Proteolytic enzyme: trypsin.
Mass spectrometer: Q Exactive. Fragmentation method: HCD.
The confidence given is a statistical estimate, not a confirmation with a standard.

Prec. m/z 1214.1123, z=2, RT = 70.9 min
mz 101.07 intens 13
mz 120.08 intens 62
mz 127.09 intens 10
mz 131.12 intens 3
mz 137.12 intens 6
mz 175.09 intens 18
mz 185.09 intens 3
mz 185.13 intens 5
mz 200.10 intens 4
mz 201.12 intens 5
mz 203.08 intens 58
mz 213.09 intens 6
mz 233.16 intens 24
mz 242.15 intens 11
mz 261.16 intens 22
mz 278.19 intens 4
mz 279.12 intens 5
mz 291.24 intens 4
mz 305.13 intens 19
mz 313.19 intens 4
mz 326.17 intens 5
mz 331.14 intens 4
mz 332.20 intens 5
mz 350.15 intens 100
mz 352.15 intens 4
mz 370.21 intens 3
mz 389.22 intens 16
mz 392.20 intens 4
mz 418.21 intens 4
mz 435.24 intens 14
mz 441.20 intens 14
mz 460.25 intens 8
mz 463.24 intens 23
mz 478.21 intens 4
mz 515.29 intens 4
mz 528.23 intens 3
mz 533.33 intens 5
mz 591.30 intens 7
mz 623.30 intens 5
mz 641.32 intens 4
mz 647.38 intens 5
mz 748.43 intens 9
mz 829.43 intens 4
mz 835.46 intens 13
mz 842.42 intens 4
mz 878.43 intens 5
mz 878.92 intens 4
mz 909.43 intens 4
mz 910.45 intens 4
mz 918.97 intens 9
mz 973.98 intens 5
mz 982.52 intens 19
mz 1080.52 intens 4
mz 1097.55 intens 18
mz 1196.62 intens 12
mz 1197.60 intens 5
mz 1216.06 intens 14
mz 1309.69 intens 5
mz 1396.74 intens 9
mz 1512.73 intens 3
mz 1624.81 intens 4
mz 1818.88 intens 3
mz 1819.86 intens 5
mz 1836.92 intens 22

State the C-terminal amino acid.
It is lysine (K).

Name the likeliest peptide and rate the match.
{"AMFLQPDLDSLVDFSTNNQK(+8)K(+8)": "firm"}

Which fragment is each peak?
101.07 is imm. Q; 120.08 is imm. F; 137.12 is y(1)-18; 175.09 is a(2); 185.09 is internal-PD-28; 201.12 is internal-SL; 203.08 is b(2); 213.09 is internal-PD; 233.16 is internal-FL-28; 242.15 is internal-LQ; 261.16 is internal-FL; 279.12 is internal-MF; 291.24 is y(2); 326.17 is internal-PDL; 350.15 is b(3); 389.22 is internal-FLQ; 392.20 is internal-MFL; 435.24 is a(4); 441.20 is internal-PDLD; 463.24 is b(4); 528.23 is internal-PDLDS; 533.33 is y(4); 591.30 is b(5); 647.38 is y(5); 748.43 is y(6); 835.46 is y(7); 910.45 is y(16)-17(2+); 918.97 is y(16)(2+); 973.98 is y(17)-18(2+); 982.52 is y(8); 1080.52 is y(9)-17; 1097.55 is y(9); 1196.62 is y(10); 1309.69 is y(11); 1396.74 is y(12); 1836.92 is y(16)

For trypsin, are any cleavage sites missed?
Count: 0.